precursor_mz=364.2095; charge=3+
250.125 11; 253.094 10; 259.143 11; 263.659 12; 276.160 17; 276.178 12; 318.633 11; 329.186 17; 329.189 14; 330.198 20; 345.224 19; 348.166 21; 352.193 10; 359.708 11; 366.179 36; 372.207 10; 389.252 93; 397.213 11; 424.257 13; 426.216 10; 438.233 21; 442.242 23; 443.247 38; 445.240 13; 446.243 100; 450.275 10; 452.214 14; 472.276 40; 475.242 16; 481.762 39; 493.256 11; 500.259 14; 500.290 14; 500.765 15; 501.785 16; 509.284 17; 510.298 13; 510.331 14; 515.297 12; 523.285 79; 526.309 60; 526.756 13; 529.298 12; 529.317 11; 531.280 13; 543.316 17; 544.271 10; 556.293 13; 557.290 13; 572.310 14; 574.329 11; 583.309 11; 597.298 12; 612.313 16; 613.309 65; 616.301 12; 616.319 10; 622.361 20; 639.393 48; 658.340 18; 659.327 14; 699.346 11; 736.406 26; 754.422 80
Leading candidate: AKHDLHLTR (0.99)
Modified residues: none
Molecular formula: C47H79N17O13
Monoisotopic mass: 1089.6043 Da
Precursor mass error: +2.1 ppm
Cleavages seen: 5 of 8
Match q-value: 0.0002
Protein's organism: Phocaeicola dorei
Neutral mass: 1089.607 Da
Residues whose order the peaks leave open: A1-K2, L7-R9
Assigned peaks: y2-NH3 at 259.143; y4^2+ at 263.659; int(HDL) at 366.179; y3 at 389.252; y7^2+ at 446.243; y8-NH3^2+ at 501.785; y4-NH3 at 509.284; y4 at 526.309; y5-NH3 at 622.361; y5 at 639.393; y6-H2O at 736.406; y6 at 754.422

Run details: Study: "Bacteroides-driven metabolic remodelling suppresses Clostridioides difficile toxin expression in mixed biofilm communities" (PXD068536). The sample is from Phocaeicola dorei CL02T00C15. Sample conditions: strain: CL02T00C15; medium: SAB+ broth. Proteins were subjected to digestion with trypsin. Run on timsTOF Pro.